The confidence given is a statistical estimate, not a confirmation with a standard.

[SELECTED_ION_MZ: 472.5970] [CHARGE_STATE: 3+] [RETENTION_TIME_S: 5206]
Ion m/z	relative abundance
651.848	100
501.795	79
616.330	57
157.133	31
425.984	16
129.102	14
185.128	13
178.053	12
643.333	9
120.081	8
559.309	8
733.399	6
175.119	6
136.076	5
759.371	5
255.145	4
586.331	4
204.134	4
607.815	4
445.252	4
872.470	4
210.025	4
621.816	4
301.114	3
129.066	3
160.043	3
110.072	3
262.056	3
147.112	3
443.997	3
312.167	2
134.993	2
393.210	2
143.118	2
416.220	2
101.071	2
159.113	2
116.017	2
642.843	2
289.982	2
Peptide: IANDIRFLGSGPR
Conf.: 0.99
Mods: none | Molecular formula: C62H102N20O18 | Monoisotopic mass: 1414.7681 Da | Error: +0.8 ppm | Explained intensity: 78% | Cleavages seen: 9 of 12 | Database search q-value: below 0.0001
Peak assignments:
immonium F	120.081
a2	157.133
y1	175.119
b2	185.128
y2-NH3	255.145
int. AND	301.114
y3-NH3	312.167
y4	416.220
y8++	445.252
y9++	501.795
y10++	559.309
y6	586.331
y11-NH3++	607.815
y11++	616.330
y12-H2O++	642.843
y12-NH3++	643.333
y12++	651.848
y7	733.399
y8-NH3	872.470

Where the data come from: The study covers Homo sapiens and Mus musculus. The proteins were cleaved with trypsin. Data were collected on Q Exactive.